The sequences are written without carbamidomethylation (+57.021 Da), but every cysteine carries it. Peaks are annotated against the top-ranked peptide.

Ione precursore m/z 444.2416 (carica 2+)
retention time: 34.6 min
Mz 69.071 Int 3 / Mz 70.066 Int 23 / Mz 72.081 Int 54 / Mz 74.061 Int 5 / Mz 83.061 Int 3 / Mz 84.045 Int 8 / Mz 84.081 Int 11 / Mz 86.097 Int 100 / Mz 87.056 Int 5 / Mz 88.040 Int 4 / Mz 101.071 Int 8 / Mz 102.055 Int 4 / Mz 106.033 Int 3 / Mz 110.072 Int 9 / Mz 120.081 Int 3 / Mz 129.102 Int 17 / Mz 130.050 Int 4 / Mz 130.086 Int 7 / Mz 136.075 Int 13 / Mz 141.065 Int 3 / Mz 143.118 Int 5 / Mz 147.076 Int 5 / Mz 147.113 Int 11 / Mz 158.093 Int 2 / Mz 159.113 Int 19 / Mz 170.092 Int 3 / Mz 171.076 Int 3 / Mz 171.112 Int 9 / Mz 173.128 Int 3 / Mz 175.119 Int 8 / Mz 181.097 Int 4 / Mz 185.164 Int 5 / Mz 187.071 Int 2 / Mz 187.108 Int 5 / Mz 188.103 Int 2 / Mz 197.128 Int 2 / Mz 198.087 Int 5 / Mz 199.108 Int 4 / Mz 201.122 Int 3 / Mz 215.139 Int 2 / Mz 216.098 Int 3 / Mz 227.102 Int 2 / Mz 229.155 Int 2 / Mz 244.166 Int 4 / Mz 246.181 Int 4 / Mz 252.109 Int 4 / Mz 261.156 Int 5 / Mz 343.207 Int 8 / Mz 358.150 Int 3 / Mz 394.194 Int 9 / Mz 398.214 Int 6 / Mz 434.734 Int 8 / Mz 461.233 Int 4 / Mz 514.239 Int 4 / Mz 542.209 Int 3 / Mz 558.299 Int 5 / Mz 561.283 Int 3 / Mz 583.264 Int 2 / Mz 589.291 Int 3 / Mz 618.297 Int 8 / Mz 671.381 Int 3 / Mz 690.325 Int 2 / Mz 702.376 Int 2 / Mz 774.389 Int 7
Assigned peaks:
  147.113 y_1 +K
  261.156 y_2 +N
  398.214 y_3 +H
  561.283 y_4 +Y
  618.297 y_5 +G
  774.389 y_7 +GV
  171.112 b_2 +IG
  129.102 y_1-H2O
  130.086 y_1-NH3
  143.118 a_2
  252.109 internal HN
  358.150 internal GYH
  72.081 V immonium
  84.081 K-NH3 immonium
  86.097 L/I immonium
  87.056 N immonium
  110.072 H immonium
  136.075 Y immonium
Peptide matches:
#1 IGVGYHNK (very strong, 99%)
Calculated mass: 886.4661 Da | Explained intensity: 56% | Cleavages seen: 7 of 7 | Protein match: Large ribosomal subunit protein uL3 (rpl3, Q6Q418) | Position in protein: 287-294 | Organism: Danio rerio | Order not shown by the fragments: none

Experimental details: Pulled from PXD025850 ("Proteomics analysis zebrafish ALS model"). Organism(s): Danio rerio. Larvae lysed, TCA/acetone precipitation, urea, DTT reduction, iodoacetamide alkylation, trypsin digestion, C18 ZipTip cleanup; Easy-nLC II nanoLC on C18 column coupled to Q Exactive, data-dependent top17, 140 min gradient. The sample: material: whole larvae; time: 6 days post fertilization. Peptides were produced with trypsin as the protease. MS used: Q Exactive.